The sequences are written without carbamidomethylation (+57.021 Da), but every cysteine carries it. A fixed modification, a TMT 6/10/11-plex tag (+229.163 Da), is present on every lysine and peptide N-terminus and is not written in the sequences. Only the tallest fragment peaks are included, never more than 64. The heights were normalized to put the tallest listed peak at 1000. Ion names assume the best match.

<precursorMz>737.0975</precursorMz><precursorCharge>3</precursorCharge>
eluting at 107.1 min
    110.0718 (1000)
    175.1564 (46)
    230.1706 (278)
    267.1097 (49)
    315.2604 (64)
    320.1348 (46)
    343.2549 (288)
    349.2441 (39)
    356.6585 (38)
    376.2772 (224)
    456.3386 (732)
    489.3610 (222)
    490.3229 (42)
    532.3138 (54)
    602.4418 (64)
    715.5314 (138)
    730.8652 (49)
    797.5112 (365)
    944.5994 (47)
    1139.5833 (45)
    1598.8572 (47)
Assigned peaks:
* 376.2772 = y1 +K
* 489.3610 = y2 +L
* 602.4418 = y3 +L
* 715.5314 = y4 +L
* 944.5994 = y6 +ND
* 343.2549 = b1 +L
* 456.3386 = b2 +I
* 797.5112 = b5 +PPF
* 532.3138 = b7++ +HE
* 315.2604 = a1
* 267.1097 = internal-HE
* 110.0718 = immonium H
* 230.1706 = whole tag
Match: LIPPFHEAMNDLLLK (confident, 99%)
Elemental formula: C98[13C]8H171N21[15N]2O25S
Theoretical neutral mass: 2208.2746 Da
Cleavages seen: 9 of 14
Protein: Formimidoyltransferase-cyclodeaminase (ftcd, A0A8M1PIL2)
Location: 394-408
Species: Danio rerio
Precursor neutral mass: 2208.271 Da

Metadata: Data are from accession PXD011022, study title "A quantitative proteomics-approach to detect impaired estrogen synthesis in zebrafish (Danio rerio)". The material is from Danio rerio. The sample: material: liver; time: 21 days exposure. The digesting enzyme was trypsin. Spectra from Q Exactive.